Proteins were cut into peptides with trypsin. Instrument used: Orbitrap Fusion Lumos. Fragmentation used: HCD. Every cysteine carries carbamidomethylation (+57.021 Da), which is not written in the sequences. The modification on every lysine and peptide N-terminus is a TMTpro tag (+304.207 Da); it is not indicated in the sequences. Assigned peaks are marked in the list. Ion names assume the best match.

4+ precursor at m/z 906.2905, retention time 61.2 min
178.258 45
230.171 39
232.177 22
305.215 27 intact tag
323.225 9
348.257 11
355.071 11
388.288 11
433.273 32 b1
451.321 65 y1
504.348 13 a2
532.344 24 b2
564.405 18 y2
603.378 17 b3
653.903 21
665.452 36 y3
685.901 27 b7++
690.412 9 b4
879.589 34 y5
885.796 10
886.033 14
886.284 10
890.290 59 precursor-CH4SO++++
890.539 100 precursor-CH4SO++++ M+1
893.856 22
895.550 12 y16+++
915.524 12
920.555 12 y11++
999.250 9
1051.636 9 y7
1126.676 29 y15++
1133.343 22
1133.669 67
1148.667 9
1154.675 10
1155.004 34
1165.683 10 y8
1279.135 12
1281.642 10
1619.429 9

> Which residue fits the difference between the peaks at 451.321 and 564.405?
The spacing of 113.084 matches leucine or isoleucine (L/I), whose residue mass is 113.084.

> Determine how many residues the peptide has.
22 residues in total.

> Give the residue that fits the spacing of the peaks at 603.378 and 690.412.
A difference of 87.034 is observed; it matches serine (S), residue mass 87.032.

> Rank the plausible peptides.
QVASM[Oxidation]TKPTTIIEKNGDTITIK (99%)